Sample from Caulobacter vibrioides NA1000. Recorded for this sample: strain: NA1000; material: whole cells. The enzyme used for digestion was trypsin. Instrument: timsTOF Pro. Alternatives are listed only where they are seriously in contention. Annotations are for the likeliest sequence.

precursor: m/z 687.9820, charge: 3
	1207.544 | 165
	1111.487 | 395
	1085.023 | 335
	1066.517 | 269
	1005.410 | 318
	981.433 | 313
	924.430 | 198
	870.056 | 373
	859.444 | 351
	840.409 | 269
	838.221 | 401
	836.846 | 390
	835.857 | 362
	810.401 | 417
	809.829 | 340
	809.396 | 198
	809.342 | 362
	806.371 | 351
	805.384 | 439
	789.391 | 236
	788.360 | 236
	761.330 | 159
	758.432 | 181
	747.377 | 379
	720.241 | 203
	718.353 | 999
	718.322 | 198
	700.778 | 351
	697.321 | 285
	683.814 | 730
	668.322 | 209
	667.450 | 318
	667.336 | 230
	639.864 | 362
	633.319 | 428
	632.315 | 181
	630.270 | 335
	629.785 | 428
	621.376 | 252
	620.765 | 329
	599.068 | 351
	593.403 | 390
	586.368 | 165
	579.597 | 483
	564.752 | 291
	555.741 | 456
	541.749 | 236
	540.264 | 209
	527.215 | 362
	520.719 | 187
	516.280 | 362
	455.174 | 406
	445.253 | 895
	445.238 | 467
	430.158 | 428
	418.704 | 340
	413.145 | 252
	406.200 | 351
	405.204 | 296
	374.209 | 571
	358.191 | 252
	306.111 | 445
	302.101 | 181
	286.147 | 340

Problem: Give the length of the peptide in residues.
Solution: Length: 20 residues.

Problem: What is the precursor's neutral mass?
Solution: 2060.924 Da; that is (m/z − 1.00728) times 3.

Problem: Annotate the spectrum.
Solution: y4 374.209, y5 445.253, y6 516.280, y8 718.353, y9 805.384, y14²⁺ 683.814, b7 809.396, b7²⁺ 405.204, b8 924.430, b9 981.433, b10²⁺ 555.741, b15²⁺ 809.342, y3-NH3 286.147, y9-NH3 788.360, b11-NH3²⁺ 620.765, b16-H2O²⁺ 835.857

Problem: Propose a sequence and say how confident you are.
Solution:
  LHGEMQIN(deam)GEFSSDAAAAGR, very high, 98%

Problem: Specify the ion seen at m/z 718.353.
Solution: Ion: y8. m/z: 718.353. Corresponds to the last 8 residues (SDAAAAGR), charge 1+.

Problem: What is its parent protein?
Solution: Aminopeptidase N (pepN, P37893), residues 651 to 670.

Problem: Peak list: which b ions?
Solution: b7, b8, b9, b10 and b15.

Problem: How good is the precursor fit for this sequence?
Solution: Calculated m/z 687.9813 implies an error of +1.0 ppm.